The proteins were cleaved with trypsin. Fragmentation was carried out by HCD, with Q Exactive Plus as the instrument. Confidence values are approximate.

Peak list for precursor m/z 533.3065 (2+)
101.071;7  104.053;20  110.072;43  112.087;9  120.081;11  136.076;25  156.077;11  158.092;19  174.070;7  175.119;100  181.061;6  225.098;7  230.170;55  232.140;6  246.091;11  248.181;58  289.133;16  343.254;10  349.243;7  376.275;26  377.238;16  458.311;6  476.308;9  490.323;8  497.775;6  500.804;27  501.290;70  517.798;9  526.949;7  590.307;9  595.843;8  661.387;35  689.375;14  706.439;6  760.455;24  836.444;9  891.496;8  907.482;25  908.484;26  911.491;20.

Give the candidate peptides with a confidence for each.
(+229.16)-FVGQVMR - 99%

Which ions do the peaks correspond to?
175.119 → y1
590.307 → y5
689.375 → y6
377.238 → b1
476.308 → b2
661.387 → b4
760.455 → b5
891.496 → b6
158.092 → y1-NH3
289.133 → y2-NH3
349.243 → a1
101.071 → Imm-Q
104.053 → Imm-M
112.087 → Imm-R-NH3
120.081 → Imm-F
230.170 → whole tag

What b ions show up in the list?
b1, b2, b4, b5 and b6.